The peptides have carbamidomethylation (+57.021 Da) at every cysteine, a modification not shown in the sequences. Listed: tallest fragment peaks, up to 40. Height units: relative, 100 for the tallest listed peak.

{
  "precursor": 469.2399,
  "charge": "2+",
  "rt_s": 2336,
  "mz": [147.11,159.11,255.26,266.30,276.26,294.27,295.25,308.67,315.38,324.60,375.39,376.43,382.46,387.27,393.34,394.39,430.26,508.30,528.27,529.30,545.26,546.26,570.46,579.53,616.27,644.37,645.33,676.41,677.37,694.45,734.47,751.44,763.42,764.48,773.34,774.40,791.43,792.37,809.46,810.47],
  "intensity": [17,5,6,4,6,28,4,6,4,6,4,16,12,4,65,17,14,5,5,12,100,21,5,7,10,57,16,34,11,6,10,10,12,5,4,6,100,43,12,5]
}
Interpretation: DASRDVFK, 0.99
PTMs: none | Chemical formula: C40H64N12O14 | Calculated monoisotopic mass: 936.4665 Da | Share of listed intensity explained: 79%
Peak labels: y1 (147.11); y2 (294.27); y3 (393.34); y4 (508.30); y6 (751.44); y6++ (376.43); b4 (430.26); b5 (545.26); b6 (644.37); b7 (791.43); y2-H2O (276.26); y3-H2O (375.39); y6-NH3 (734.47); b5-NH3 (528.27); b7-H2O (773.34); b7-NH3 (774.40); a2 (159.11); a7 (763.42); y3 13C (394.39); b5 13C (546.26); b6 13C (645.33); b7 13C (792.37)

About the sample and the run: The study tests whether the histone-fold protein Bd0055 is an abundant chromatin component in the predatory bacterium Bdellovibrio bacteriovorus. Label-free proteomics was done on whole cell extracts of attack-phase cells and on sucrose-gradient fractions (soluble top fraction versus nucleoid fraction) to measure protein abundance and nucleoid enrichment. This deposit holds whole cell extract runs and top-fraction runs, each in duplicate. Recorded for this sample: organism: Bdellovibrio bacteriovorus; material: cells; extract: sucrose gradient top fraction (soluble cytosolic proteins); method: LTQ Orbitrap Velos, CID, 120 min stepped gradient. The proteins had been digested by trypsin. Fragmentation: CID. Fragment m/z values are accurate only to about 0.5.